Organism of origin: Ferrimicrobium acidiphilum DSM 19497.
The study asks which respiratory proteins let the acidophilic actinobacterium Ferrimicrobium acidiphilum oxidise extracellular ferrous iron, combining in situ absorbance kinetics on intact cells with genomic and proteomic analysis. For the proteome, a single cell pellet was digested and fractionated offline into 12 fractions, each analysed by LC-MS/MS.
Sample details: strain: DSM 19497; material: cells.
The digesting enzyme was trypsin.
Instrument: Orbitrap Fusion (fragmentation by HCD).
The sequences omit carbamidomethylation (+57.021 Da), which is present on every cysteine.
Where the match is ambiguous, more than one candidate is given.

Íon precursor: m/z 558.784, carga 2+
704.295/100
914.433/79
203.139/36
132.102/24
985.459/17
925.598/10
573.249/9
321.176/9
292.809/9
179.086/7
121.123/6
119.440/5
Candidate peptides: {"KADEEMPIAL": 0.85, "another sequence or form": 0.15}
Molecular formula: C48H81N11O17S
Calculated mass: 1115.5533 Da
Protein: Orotidine 5'-phosphate decarboxylase (pyrF, A0A0D8FSU2)
Residues: 136-145
Organism: Ferrimicrobium acidiphilum
Neutral mass: 1115.553 Da
Termini: one end was not made by the enzyme
Peak identities:
132.102	y1
203.139	y2
573.249	b5
704.295	b6
914.433	b8
985.459	b9